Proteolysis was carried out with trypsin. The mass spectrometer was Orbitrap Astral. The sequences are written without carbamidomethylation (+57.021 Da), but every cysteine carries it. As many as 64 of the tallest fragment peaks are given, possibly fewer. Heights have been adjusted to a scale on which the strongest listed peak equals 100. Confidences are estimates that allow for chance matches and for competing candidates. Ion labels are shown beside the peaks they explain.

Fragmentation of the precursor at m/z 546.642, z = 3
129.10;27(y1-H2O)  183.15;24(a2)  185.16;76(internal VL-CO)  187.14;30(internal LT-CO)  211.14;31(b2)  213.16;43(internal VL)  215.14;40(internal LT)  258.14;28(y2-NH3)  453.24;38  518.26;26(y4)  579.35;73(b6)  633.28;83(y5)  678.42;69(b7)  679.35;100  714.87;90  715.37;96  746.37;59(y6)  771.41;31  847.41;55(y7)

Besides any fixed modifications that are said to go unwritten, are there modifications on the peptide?
No, nothing to report.

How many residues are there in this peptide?
It contains 15 residues.

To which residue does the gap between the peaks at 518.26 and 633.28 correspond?
It works out to 115.02, which fits aspartate (D) (residue mass 115.03).

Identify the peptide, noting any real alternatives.
- LPSPIAVLTLDQDQK (prob. 0.99)

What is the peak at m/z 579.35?
Identity of m/z 579.35: b6 - the first 6 residues (LPSPIA), charge 1+.